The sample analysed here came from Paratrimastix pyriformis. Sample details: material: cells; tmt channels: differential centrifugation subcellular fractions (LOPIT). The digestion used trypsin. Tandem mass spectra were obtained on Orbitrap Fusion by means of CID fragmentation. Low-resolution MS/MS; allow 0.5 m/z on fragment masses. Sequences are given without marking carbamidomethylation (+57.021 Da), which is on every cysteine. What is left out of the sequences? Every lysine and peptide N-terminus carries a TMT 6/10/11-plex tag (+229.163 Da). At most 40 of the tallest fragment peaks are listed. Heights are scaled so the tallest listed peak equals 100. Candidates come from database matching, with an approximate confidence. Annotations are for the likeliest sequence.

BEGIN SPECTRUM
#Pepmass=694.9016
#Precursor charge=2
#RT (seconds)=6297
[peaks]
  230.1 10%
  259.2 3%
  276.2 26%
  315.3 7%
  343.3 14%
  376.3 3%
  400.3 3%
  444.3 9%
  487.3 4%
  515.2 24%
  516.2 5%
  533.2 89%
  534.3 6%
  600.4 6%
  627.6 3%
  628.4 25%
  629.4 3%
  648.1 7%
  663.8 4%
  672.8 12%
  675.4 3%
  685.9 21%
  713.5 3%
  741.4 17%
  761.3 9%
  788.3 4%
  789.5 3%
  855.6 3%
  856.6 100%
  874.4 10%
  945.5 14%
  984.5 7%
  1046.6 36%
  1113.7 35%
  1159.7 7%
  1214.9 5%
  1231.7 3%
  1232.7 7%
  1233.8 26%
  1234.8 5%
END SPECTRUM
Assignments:
| m/z | ion |
|---|---|
| 276.2 | y(2) +TR |
| 533.2 | y(4) +QE |
| 648.1 | y(5) +D |
| 761.3 | y(6) +L |
| 874.4 | y(7) +I |
| 945.5 | y(8) +A |
| 1046.6 | y(9) +T |
| 343.3 | b(1) +L |
| 444.3 | b(2) +T |
| 515.2 | b(3) +A |
| 628.4 | b(4) +I |
| 741.4 | b(5) +L |
| 856.6 | b(6) +D |
| 984.5 | b(7) +Q |
| 1113.7 | b(8) +E |
| 1214.9 | b(9) +T |
| 259.2 | y(2)-NH3 |
| 315.3 | a(1) |
| 487.3 | a(3) |
| 600.4 | a(4) |
| 713.5 | a(5) |
| 685.9 | p-H2O²⁺ |
| 534.3 | y(4) isotope |
| 629.4 | b(4) isotope |
ID: LTAILDQETR
Certainty: 99%
Elemental formula: C57[13C]4H106N15[15N]O20
Mass error: +0.9 ppm
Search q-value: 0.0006
From protein: 26S proteasome non-ATPase regulatory subunit 11 (PAPYR_1388, A0ABQ8UUI3)
Residues: 338-347
Taxon: Paratrimastix pyriformis